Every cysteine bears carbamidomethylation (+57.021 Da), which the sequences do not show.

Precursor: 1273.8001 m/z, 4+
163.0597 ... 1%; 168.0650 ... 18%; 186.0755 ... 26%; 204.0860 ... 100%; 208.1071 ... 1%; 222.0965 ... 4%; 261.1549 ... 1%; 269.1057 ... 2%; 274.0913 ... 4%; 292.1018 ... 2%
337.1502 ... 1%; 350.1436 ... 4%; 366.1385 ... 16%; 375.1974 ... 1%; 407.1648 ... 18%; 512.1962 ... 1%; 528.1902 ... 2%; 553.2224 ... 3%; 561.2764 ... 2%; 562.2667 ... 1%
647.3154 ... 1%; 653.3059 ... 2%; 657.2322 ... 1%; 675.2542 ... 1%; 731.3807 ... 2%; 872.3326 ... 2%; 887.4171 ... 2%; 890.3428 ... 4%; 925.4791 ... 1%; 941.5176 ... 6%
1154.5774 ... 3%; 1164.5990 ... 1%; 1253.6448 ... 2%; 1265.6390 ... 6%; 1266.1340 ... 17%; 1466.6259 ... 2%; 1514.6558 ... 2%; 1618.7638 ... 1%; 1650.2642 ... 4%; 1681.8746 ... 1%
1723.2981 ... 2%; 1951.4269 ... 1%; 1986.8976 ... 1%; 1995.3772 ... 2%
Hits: unassigned

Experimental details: Proteins were digested with trypsin. Tandem mass spectra were obtained by HCD.